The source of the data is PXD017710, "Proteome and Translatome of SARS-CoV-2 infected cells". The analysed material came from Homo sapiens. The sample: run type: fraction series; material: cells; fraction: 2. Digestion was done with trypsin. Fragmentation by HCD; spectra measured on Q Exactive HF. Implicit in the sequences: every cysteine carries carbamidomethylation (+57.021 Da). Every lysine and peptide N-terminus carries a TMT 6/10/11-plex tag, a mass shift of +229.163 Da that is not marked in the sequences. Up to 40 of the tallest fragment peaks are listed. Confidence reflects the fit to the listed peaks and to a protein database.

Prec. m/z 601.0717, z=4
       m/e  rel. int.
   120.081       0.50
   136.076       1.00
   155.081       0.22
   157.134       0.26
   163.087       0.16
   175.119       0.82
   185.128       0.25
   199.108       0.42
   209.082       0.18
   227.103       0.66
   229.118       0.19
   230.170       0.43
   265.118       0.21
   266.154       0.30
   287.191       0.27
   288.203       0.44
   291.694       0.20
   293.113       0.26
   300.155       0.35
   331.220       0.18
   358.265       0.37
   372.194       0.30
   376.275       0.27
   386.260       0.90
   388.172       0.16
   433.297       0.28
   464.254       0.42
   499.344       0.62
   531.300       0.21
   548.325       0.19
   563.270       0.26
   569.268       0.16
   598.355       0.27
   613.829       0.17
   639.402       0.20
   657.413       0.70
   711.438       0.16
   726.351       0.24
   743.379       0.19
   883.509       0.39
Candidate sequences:
  GVLTGPEYEALDALPDAERR | 0.99
Mass error: +3.7 ppm; Intensity explained: 78%; From protein: Nucleolar protein 3 (NOL3, O60936); Residues: 38-57; Observed mass: 2400.258 Da; Residues whose order the peaks leave open: T4-G5, P6-E7, Y8-E9, A10-D12, A13-L14, P15-D16, A17-E18
Identified fragments: 136.076: imm(Y), 155.081: int(GP), 157.134: int(AL-CO), 175.119: y1+, 185.128: int(AL), 199.108: int(PE-CO), 227.103: int(PE), 229.118: int(LD), 230.170: cleaved tag, 265.118: int(EY-CO), 266.154: y4++, 287.191: b1+, 293.113: int(EY), 300.155: int(ALD), 331.220: y2+, 358.265: a2+, 372.194: y6++, 386.260: b2+, 464.254: y8++, 499.344: b3+, 531.300: y4+, 569.268: int(PDAER), 613.829: y11++, 639.402: b5-H2O+, 657.413: b5+, 726.351: y6-NH3+, 743.379: y6+, 883.509: b7+